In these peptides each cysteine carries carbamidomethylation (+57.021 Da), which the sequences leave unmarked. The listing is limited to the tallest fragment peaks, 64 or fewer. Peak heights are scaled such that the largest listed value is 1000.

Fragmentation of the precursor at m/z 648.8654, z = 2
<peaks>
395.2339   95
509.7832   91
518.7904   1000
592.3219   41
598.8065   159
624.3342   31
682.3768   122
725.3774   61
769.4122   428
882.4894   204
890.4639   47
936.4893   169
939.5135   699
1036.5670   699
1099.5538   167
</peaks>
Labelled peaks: 395.2339: y3, 509.7832: y10-18^2, 518.7904: y10^2, 592.3219: y11^2, 682.3768: y6, 769.4122: y7, 882.4894: y8, 939.5135: y9, 1036.5670: y10
What it could be:
* LFPGLSSSITFK: confident, 99%
Elemental formula: C62H97N13O17; Intensity explained: 84%; Bond coverage: 7 of 11; Residues the ladder does not order: S7-I9, T10-K12

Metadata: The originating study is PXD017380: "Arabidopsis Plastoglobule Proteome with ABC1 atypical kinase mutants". Source organism: Arabidopsis thaliana. Sample details: strain: Col-0; time: 2.5 weeks growth; medium: soil, 16 hour photoperiod. Peptides were produced with trypsin as the protease. The data come from Q Exactive.